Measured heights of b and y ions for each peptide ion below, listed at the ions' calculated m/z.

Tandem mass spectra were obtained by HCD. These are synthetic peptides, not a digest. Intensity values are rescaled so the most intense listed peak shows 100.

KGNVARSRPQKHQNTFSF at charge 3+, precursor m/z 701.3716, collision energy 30
166.086 75 y1
253.118 100 y2
400.187 12 y3
611.860 50 b11++
680.389 50 b12++
744.419 37 b13++
801.440 50 b14++
851.964 37 b15++
925.498 100 b16++
987.506 25 y17++

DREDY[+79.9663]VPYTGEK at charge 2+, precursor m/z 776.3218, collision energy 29
147.113 29 y1
272.135 7 b2
276.155 4 y2
333.177 45 y3
401.178 5 b3
434.225 71 y4
478.181 4 b7++
516.205 29 b4
597.288 6 y5
610.237 4 b9++
694.341 81 y6
718.808 83 y11++
759.234 18 b5
858.303 100 b6
955.356 4 b7
1036.439 20 y8
1118.419 50 b8
1151.466 6 y9
1219.467 14 b9
1276.488 6 b10
1405.531 35 b11

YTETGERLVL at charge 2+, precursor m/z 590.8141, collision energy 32
132.102 31 y1
265.118 31 b2
419.190 10 b7++
525.267 9 b9++
686.420 32 y6
787.467 55 y7
916.510 100 y8
950.458 17 b8
1017.557 35 y9
1049.526 11 b9

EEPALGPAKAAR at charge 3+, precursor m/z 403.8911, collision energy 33
175.119 16 y1
223.148 4 y4++
246.156 8 y2
259.092 11 b2
307.193 47 y6++
317.193 43 y3
335.703 100 y7++
392.245 61 y8++
427.764 64 y9++
445.288 28 y4
476.290 42 y10++
516.325 25 y5
613.378 43 y6
670.399 89 y7
783.484 40 y8
854.521 23 y9

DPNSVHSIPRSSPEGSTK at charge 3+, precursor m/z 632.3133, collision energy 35
147.113 30 y1
213.087 15 b2
248.160 18 y2
327.130 10 b3
335.193 6 y3
392.214 18 y4
414.162 17 b4
474.741 1 y9++
513.230 4 b5
521.257 3 y5
523.267 19 y10++
579.809 10 y11++
618.309 10 y6
623.325 49 y12++
639.315 3 b12++
650.289 4 b6
691.855 100 y13++
705.341 2 y7
737.321 2 b7
741.389 26 y14++
752.363 3 b14++
780.874 3 b15++
784.905 49 y15++
792.373 4 y8
824.390 6 b16++
841.926 35 y16++
850.405 2 b8
874.914 2 b17++
890.453 2 y17++
948.474 1 y9
1045.527 15 y10
1158.611 5 y11
1245.643 10 y12
1382.702 1 y13

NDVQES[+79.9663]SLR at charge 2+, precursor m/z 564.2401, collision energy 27
175.119 12 y1
230.077 100 b2
288.203 5 y2
329.146 75 b3
375.235 11 y3
400.171 13 y6++
542.233 37 y4
586.247 3 b5
671.276 22 y5
799.335 14 y6
898.403 38 y7

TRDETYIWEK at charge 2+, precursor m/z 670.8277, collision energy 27
147.113 42 y1
276.155 40 y2
373.183 5 b3
383.672 2 b6++
440.214 3 b7++
462.235 54 y3
502.226 6 b4
533.254 9 b8++
575.319 9 y4
597.775 4 b9++
603.273 6 b5
620.304 1 y9++
738.382 6 y5
766.337 29 b6
839.430 5 y6
879.421 100 b7
968.472 4 y7
1065.500 59 b8
1083.499 8 y8
1194.543 51 b9

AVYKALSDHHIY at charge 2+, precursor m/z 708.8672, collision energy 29
171.113 20 b2
182.081 3 y1
295.165 11 y2
334.176 10 b3
432.224 30 y3
462.271 7 b4
493.259 7 b9++
533.308 28 b5
542.283 22 y9++
561.788 100 b10++
569.283 32 y4
618.330 54 b11++
623.814 36 y10++
646.392 12 b6
673.349 4 y11++
684.310 5 y5
733.424 3 b7
771.342 17 y6
848.451 14 b8
884.426 21 y7
955.463 45 y8
985.510 42 b9
1083.558 15 y9
1122.569 7 b10
1246.621 11 y10

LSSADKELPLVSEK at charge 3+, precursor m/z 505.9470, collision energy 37
147.113 35 y1
201.123 24 b2
276.155 17 y2
336.700 17 y6++
363.187 81 y3
462.256 49 y4
474.219 5 b5
521.811 7 y9++
575.340 25 y5
579.324 5 y10++
602.314 2 b6
614.843 2 y11++
658.359 11 y12++
672.393 100 y6
701.875 16 y13++
731.357 40 b7
785.477 27 y7
844.441 7 b8
914.519 28 y8
941.494 7 b9
1042.614 6 y9
1157.641 7 y10

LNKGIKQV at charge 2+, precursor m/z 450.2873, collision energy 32
118.086 24 y1
228.134 100 b2
246.145 29 y2
327.719 7 b6++
336.724 21 y6++
356.229 12 b3
374.240 61 y3
391.748 27 b7++
393.745 52 y7++
413.251 44 b4
487.324 7 y4
526.335 45 b5
544.345 48 y5
654.430 33 b6
672.440 86 y6
782.488 7 b7
786.483 37 y7

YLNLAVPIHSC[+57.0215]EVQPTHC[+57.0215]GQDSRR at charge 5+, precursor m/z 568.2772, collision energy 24
175.119 1 y1
209.630 14 y3++
277.155 35 b2
391.198 27 b3
405.188 6 y10+++
480.897 1 y12+++
504.282 6 b4
508.228 3 y8++
575.319 4 b5
606.265 2 y15+++
607.278 31 y10++
651.952 9 y16+++
671.307 5 y11++
674.387 2 b6
689.646 2 y17+++
720.842 1 y12++
721.997 100 y18+++
755.020 34 y19+++
778.699 55 y20+++
816.394 4 y21+++
908.894 3 y15++
977.424 3 y16++
1082.492 3 y18++

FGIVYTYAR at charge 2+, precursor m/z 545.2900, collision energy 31
175.119 8 y1
205.097 6 b2
246.156 3 y2
318.181 40 b3
409.219 8 y3
417.250 4 b4
510.267 25 y4
673.330 100 y5
772.399 15 y6